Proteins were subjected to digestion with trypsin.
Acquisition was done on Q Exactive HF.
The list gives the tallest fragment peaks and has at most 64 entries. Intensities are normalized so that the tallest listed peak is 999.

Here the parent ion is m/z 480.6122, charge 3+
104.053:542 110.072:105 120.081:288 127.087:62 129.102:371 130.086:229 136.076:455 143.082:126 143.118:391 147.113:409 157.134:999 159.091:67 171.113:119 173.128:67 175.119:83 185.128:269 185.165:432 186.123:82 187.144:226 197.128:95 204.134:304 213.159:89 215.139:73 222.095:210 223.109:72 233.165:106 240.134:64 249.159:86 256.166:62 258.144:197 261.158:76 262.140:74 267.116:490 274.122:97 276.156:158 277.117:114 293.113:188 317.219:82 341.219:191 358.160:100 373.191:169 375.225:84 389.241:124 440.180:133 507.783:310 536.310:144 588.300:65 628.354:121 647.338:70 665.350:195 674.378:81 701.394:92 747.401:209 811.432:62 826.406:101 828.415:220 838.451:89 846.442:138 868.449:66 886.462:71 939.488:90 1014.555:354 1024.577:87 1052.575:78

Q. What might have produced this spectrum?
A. AIAAVPSRDELLGK
Match confidence: 99%
Other possibilities: none

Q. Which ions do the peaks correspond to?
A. 147.113 (y1), 204.134 (y2), 317.219 (y3), 674.378 (y6), 1014.555 (y9), 507.783 (y9++), 628.354 (y12++), 185.128 (b2), 256.166 (b3), 129.102 (y1-H2O), 130.086 (y1-NH3), 186.123 (y2-H2O), 157.134 (a2), 358.160 (int DEL)

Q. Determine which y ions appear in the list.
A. y1, y2, y3, y6, y9 and y12.

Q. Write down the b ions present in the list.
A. b2 and b3.

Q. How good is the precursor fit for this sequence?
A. The mass error is +0.3 ppm, as the calculated m/z is 480.6121.

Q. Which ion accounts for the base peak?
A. The signal at m/z 157.134 corresponds to a2, namely the first 2 residues (AI), charge 1+, minus CO.